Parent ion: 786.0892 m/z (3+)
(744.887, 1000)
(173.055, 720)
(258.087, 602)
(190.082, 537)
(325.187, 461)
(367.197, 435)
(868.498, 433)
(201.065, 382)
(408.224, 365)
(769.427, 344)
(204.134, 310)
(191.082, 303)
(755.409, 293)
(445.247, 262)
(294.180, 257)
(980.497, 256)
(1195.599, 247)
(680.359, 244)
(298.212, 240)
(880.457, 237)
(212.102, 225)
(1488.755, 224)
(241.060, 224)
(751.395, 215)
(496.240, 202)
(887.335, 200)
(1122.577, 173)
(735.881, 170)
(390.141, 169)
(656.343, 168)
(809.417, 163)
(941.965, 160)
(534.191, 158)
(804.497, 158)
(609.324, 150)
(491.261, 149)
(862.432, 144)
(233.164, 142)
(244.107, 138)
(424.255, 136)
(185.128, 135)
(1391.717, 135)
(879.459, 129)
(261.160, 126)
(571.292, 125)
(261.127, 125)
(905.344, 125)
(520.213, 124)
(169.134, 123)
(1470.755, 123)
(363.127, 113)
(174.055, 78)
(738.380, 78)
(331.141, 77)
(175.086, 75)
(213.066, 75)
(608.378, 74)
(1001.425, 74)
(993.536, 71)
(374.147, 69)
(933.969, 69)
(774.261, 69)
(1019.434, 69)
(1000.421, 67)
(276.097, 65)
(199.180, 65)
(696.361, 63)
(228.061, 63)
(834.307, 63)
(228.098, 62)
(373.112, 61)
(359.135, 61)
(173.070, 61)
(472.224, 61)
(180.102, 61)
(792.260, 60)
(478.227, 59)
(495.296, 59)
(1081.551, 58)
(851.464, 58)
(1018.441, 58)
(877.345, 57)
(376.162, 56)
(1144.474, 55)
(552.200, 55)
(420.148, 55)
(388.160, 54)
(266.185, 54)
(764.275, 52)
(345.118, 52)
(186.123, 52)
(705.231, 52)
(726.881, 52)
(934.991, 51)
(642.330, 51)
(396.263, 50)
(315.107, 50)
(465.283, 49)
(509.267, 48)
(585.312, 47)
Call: AIIM(ox)PNLVPPVNTTQAAIEYGK
Probability: 99%
Mods: oxidation on M4; Precursor error: -2.1 ppm; Explained intensity: 47%; Bonds covered: 17 of 21; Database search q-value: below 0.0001; Protein's organism: Chlamydomonas reinhardtii; Observed mass: 2355.246 Da; Residues the ladder does not order: A1-I2, P5-N6, P10-V11, G21-K22
Explained peaks:
mz,ion
185.128,b2
186.123,y2-18
204.134,y2
294.180,internal-VPP
298.212,b3
325.187,internal-PNL
367.197,y3
408.224,internal-PPVN
424.255,internal-PNLV
445.247,b4
472.224,internal-IM(ox)PN
478.227,y4-18
496.240,y4
509.267,internal-PPVNT
609.324,y5
656.343,b6
680.359,y6
696.361,y13^2
735.881,y14-18^2
744.887,y14^2
751.395,y7
769.427,b7
804.497,b8-64
851.464,b8-17
862.432,y8-17
868.498,b8
879.459,y8
980.497,y9
1081.551,y10
1195.599,y11
1391.717,y13
1470.755,y14-18
1488.755,y14

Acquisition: In terms of species, the sample is from Chlamydomonas reinhardtii. Recorded for this sample: material: soluble secretome of mating gametes; extract: SDS-PAGE gel slice, tryptic digest. enzyme=trypsin. The mass spectrometer used for acquisition was Orbitrap Fusion.